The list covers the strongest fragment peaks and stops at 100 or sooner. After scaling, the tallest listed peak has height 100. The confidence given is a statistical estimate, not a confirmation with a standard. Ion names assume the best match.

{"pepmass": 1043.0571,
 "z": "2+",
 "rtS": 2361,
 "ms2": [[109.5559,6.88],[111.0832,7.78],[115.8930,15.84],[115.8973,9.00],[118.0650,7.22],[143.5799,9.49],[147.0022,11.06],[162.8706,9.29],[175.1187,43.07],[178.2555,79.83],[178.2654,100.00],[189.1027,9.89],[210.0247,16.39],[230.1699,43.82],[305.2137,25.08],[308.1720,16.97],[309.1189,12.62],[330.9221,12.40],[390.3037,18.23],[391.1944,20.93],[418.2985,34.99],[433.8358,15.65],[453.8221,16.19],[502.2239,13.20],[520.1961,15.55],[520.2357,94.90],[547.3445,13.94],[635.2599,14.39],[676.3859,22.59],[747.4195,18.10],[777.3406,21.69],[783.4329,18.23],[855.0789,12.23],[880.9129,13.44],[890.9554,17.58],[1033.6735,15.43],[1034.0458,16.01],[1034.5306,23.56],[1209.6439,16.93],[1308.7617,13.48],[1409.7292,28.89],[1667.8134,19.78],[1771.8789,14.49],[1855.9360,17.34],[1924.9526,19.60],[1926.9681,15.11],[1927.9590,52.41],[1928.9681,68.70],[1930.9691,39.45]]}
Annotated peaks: [(175.1187, "y1 +R"), (391.1944, "y3 +SE"), (520.2357, "y4 +E"), (635.2599, "y5 +D"), (777.3406, "y7 +AA"), (1209.6439, "y8 +K[TMTpro]"), (1409.7292, "y10 +AE"), (1667.8134, "y12 +EE"), (418.2985, "b1 +[TMTpro]-L"), (547.3445, "b2 +E"), (676.3859, "b3 +E"), (747.4195, "b4 +A"), (1308.7617, "b6 +EK[TMTpro]"), (783.4329, "b9^2 +AAD"), (502.2239, "y4-H2O"), (390.3037, "a1"), (1034.0458, "p-H2O^2"), (1034.5306, "p-NH3^2"), (305.2137, "intact tag")]
First choice: [TMTpro]-LEEAEK[TMTpro]AADESER (prob. 0.99)
Modifications: a TMTpro tag on the N-terminus and a TMTpro tag on K6
Precursor mass error: +5.5 ppm
Share of listed intensity explained: 41%
Bond coverage: 10 of 12
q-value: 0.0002
Order not fixed by the main ion series: S11-E12

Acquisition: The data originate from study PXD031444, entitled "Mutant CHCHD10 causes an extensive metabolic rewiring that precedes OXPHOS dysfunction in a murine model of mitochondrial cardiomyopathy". Sample organism: Mus musculus. Recorded for this sample: material: heart. The digesting enzyme was trypsin. Spectra from Orbitrap Fusion Lumos, fragmentation method HCD.